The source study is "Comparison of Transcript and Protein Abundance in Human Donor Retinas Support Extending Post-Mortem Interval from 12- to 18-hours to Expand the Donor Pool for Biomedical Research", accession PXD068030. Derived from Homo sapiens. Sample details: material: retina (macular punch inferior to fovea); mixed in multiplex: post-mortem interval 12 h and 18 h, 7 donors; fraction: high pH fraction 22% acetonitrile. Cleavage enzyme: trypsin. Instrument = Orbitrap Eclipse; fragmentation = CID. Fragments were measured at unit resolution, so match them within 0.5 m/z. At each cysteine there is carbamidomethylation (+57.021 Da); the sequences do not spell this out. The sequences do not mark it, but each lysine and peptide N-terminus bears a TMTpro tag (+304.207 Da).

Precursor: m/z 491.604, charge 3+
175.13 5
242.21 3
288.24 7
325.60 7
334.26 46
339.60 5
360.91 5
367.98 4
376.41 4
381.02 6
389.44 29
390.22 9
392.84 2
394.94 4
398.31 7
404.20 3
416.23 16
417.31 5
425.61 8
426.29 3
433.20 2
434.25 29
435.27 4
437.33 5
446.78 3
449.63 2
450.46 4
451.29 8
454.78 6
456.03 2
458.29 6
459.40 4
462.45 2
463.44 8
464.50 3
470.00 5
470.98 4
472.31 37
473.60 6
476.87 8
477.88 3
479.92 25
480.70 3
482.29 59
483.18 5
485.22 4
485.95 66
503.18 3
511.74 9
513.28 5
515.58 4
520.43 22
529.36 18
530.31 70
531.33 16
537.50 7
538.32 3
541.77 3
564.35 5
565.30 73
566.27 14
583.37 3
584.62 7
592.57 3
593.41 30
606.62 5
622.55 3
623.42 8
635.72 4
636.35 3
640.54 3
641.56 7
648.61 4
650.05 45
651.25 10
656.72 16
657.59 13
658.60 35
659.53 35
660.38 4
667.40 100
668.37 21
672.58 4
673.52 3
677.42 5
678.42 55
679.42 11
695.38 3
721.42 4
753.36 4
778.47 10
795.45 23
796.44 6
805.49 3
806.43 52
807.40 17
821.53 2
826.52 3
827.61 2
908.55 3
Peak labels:
175.13: y1+
288.24: y2+
416.23: y3+
530.31: y4+
667.40: y5+
334.26: y5++
795.45: y6+
908.55: y7+
454.78: y7++
434.25: b1+
565.30: b2+
678.42: b3+
806.43: b4+
472.31: b5++
529.36: b6++
593.41: b7++
650.05: b8++
520.43: y8++ or b6-H2O++
778.47: a4+ or y6-NH3+
485.95: precursor-H2O+++
417.31: y3+ M+1
435.27: b1+ M+1
531.33: y4+ M+1
566.27: b2+ M+1
668.37: y5+ M+1
679.42: b3+ M+1
796.44: y6+ M+1
807.40: b4+ M+1
Assignment: EMLQHNQLR (99%)
Modifications: only the fixed ones
Elemental formula: C56[13C]7H106N18[15N]2O18S
Theoretical neutral mass: 1471.7890 Da
Bond coverage: 8 of 8
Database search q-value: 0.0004
Source protein: Retinol-binding protein 3 (RBP3, P10745)
Position in protein: 1228-1236
Organism: Homo sapiens
Measured neutral mass: 1471.790 Da